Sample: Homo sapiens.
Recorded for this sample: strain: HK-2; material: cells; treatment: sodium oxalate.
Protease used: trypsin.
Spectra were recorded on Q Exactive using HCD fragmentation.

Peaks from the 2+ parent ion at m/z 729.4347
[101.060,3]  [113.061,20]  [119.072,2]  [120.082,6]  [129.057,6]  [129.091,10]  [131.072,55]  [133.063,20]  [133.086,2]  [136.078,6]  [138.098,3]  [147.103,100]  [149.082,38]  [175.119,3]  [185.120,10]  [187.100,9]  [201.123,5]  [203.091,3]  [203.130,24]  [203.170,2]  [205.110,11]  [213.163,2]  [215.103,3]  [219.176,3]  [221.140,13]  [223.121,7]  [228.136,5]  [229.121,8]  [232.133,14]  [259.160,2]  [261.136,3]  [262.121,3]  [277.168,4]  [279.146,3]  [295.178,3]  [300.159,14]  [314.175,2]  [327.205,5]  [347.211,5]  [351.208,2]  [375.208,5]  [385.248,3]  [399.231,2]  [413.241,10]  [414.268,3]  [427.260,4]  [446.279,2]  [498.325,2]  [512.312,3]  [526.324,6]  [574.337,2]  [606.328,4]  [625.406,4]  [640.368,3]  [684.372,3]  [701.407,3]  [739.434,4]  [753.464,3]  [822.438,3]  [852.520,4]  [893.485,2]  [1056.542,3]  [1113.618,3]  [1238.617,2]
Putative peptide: VEAILVNIFGGIVN
Chance of being right: 99%
Close rivals: none close
Mass error: +17.7 ppm | Bonds covered: 10 of 13 | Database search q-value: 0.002 | From protein: Succinate--CoA ligase [GDP-forming] subunit beta, mitochondrial (SUCLG2, Q96I99) | Residues: 355-368 | Taxon: Homo sapiens | Measured neutral mass: 1456.855 Da | Order taken from the database: V1-E2, F9-G11
Peak annotations:
mz,ion
120.082,immonium F
133.063,y1
201.123,a2
215.103,y2-NH3
229.121,b2
232.133,y2
300.159,b3
327.205,y3-H2O
385.248,a4
413.241,b4
526.324,b5
606.328,y6
625.406,b6
739.434,b7
852.520,b8
1113.618,b11